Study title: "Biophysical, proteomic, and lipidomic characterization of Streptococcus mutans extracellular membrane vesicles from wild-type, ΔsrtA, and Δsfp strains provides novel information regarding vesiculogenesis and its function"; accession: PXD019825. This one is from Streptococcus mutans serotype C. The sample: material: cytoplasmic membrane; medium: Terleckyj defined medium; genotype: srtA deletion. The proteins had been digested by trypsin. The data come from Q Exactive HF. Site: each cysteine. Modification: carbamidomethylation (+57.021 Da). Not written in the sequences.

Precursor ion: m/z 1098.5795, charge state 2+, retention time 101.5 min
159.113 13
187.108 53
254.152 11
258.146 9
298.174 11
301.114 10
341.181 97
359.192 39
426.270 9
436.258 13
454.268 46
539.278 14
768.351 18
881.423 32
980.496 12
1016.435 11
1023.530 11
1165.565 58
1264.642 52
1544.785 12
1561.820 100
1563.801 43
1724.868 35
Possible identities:
  SVATIYPTVVGQVLNDGATYK (99%)
Modifications: none | Molecular formula: C99H158N24O32 | Precursor error: -1.3 ppm | Matched intensity: 85% | Backbone bonds with an ion: 11 of 20 | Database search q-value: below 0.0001 | Precursor neutral mass: 2195.144 Da | Residues the ladder does not order: S1-V2, P7-V9, G11-Q12, N15-D16, G17-K21
Assignments:
- y5, 539.278
- y7 +ND, 768.351
- y8 +L, 881.423
- y9 +V, 980.496
- y11 +GQ, 1165.565
- y12 +V, 1264.642
- y15 +PTV, 1561.820
- y16 +Y, 1724.868
- b2 +SV, 187.108
- b3 +A, 258.146
- b4 +T, 359.192
- y15-NH3, 1544.785
- b4-H2O, 341.181
- b5-H2O, 454.268
- a2, 159.113
- PTV internal, 298.174